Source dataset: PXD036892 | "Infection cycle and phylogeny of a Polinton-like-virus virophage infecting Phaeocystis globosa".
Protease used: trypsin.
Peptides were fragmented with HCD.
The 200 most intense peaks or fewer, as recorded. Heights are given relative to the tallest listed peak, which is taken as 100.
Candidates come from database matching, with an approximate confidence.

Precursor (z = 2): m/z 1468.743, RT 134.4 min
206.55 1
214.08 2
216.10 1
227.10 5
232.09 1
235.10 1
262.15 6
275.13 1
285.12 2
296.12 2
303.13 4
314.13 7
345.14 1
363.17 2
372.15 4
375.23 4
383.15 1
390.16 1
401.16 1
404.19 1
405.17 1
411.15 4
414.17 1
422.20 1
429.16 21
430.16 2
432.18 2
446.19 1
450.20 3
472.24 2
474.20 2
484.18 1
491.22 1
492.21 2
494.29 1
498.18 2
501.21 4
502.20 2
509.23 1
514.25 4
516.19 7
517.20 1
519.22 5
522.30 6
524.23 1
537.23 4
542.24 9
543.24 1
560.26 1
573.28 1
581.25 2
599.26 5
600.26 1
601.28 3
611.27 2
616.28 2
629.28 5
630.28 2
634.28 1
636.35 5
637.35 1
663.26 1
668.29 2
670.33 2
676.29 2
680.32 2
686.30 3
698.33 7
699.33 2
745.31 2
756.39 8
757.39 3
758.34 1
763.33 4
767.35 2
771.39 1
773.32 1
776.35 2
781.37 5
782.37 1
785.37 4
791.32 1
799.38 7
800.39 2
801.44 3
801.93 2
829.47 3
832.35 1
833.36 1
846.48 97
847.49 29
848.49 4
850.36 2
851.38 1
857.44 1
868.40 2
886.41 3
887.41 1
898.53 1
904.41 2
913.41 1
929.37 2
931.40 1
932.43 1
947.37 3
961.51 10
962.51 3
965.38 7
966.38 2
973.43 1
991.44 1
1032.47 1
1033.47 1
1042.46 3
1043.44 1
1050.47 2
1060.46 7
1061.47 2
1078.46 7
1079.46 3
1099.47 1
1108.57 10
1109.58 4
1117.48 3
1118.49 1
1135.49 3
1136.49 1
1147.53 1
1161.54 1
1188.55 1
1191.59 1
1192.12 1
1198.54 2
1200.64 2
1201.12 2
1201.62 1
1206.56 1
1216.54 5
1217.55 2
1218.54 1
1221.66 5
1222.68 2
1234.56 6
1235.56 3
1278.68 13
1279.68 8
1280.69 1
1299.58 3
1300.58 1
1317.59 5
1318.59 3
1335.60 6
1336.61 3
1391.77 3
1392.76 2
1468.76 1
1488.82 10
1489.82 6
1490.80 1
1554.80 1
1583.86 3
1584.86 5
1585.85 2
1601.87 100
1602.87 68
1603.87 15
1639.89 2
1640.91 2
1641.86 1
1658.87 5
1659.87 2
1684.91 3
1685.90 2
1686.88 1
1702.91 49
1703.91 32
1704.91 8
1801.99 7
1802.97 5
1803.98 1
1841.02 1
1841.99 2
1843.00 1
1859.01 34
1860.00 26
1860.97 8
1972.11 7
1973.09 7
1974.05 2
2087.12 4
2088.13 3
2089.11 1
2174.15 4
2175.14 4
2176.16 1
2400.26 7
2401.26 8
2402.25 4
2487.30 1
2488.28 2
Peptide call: SSAGFSPESDIGVTP[+15.9949]PLGLFDPLNFLSR, probability 85%
Modifications: oxidation on P15; Calculated monoisotopic mass: 2935.4604 Da; Cleavages seen: 22 of 27; From protein: Uncharacterized protein (PANT1444_LOCUS8497, A0A7S0HFU8); Position in protein: 68-95; Observed mass: 2935.471 Da; Residues the ladder does not order: S1-G4, P22-L23, S27-R28
Peak identities:
216.10,internal SAG
227.10,internal PE
262.15,y2
275.13,a4
285.12,b4-H2O
296.12,internal SPE-H2O
303.13,b4
314.13,internal SPE
363.17,internal SAGF
375.23,y3
401.16,internal SPES
422.20,a5
429.16,internal PESD
430.16,internal PESD isotope
432.18,b5-H2O
450.20,b5
509.23,a6
519.22,b6-H2O
522.30,y4
537.23,b6
542.24,internal PESDI
543.24,internal PESDI isotope
599.26,internal PESDIG
600.26,internal PESDIG isotope
616.28,b7-H2O
634.28,b7
636.35,y5
637.35,y5 isotope
745.31,b8-H2O
763.33,b8
801.44,y14++
829.47,y7-NH3
832.35,b9-H2O
833.36,b9-H2O isotope
846.48,y7
847.49,y7 isotope
848.49,y7 2nd isotope
850.36,b9
947.37,b10-H2O
961.51,y8
962.51,y8 isotope
965.38,b10
966.38,b10 isotope
1050.47,a11
1060.46,b11-H2O
1061.47,b11-H2O isotope
1078.46,b11
1079.46,b11 isotope
1108.57,y9
1109.58,y9 isotope
1117.48,b12-H2O
1118.49,b12-H2O isotope
1135.49,b12
1136.49,b12 isotope
1192.12,y22-NH3++
1200.64,y22++
1206.56,a13
1216.54,b13-H2O
1217.55,b13-H2O isotope
1221.66,y10
1234.56,b13
1235.56,b13 isotope
1278.68,y11
1279.68,y11 isotope
1280.69,y11 2nd isotope
1317.59,b14-H2O
1318.59,b14-H2O isotope
1335.60,b14
1336.61,b14 isotope
1391.77,y12
1392.76,y12 isotope
1488.82,y13
1489.82,y13 isotope
1583.86,y14-H2O
1584.86,y14-NH3
1585.85,y14-NH3 isotope
1601.87,y14
1602.87,y14 isotope
1603.87,y14 2nd isotope
1684.91,y15-H2O
1702.91,y15
1703.91,y15 isotope
1704.91,y15 2nd isotope
1801.99,y16
1841.02,y17-H2O
1841.99,y17-NH3
1843.00,y17-NH3 isotope
1859.01,y17
1972.11,y18
2087.12,y19
2088.13,y19 isotope
2089.11,y19 2nd isotope
2174.15,y20
2175.14,y20 isotope
2176.16,y20 2nd isotope
2400.26,y22
2401.26,y22 isotope
2402.25,y22 2nd isotope
2487.30,y23
2488.28,y23 isotope